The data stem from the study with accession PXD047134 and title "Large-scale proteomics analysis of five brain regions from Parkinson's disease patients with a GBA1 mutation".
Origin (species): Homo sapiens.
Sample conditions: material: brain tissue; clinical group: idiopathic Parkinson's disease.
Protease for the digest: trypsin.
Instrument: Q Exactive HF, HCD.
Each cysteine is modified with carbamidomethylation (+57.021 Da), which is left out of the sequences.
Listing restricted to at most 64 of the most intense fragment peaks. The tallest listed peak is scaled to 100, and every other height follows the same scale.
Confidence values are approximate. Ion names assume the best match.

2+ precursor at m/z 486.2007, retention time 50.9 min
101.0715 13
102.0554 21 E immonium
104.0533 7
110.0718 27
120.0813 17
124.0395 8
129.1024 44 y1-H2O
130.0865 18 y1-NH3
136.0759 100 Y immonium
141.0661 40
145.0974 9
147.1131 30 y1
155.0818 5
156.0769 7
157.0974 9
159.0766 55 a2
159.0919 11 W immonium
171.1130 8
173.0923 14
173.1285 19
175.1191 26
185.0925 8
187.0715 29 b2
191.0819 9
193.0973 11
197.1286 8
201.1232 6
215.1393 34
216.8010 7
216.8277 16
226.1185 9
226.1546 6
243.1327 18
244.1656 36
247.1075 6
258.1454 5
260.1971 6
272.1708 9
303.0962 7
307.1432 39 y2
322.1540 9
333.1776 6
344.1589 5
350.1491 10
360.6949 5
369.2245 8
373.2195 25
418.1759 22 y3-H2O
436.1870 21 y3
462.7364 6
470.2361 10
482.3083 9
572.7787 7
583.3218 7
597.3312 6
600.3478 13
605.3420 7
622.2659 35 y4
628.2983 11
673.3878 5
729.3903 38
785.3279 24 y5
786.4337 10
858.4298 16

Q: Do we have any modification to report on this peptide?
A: No.

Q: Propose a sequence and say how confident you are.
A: GEYWECK (99%)

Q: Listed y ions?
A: y1, y2, y3, y4 and y5.

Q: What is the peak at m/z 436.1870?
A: The annotation at m/z 436.1870 is y3, which stands for the last 3 residues (ECK), charge 1+.

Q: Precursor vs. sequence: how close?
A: The computed m/z is 486.2000; the error is therefore +1.4 ppm.